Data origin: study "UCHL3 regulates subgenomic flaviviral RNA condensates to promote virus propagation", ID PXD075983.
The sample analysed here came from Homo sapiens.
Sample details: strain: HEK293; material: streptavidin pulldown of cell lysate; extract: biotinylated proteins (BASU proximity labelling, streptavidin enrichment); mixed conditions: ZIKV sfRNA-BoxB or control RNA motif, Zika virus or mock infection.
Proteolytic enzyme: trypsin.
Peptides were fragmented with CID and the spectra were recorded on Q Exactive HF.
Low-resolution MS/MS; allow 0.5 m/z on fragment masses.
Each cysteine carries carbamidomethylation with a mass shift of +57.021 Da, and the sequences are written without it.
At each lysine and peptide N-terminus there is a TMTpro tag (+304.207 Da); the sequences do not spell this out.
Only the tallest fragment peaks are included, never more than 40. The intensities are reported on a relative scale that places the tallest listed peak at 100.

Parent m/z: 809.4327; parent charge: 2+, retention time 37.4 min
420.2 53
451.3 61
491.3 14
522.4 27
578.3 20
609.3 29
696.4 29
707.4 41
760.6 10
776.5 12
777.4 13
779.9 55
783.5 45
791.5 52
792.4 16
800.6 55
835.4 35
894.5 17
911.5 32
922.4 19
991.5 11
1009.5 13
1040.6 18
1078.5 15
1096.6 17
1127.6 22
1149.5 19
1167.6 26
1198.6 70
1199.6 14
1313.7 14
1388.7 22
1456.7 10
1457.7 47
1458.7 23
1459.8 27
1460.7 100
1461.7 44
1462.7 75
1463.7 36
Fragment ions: 451.3 (y1); 522.4 (y2); 609.3 (y3); 696.4 (y4); 783.5 (y5); 911.5 (y6); 1040.6 (y7); 1127.6 (y8); 1198.6 (y9); 420.2 (b1); 491.3 (b2); 578.3 (b3); 707.4 (b4); 835.4 (b5); 922.4 (b6); 1009.5 (b7); 1096.6 (b8); 1167.6 (b9); 894.5 (y6-NH3); 991.5 (b7-H2O); 1078.5 (b8-H2O); 1149.5 (b9-H2O); 800.6 (p-H2O²⁺); 1199.6 (y9 13C)
Best candidate: DASEQSSSAK 99%
Formula: C54[13C]14H114N14[15N]4O26 | Calculated mass: 1616.8503 Da | Precursor mass error: +0.4 ppm | Share of listed intensity explained: 56% | Taxon: Homo sapiens | Order taken from the database: none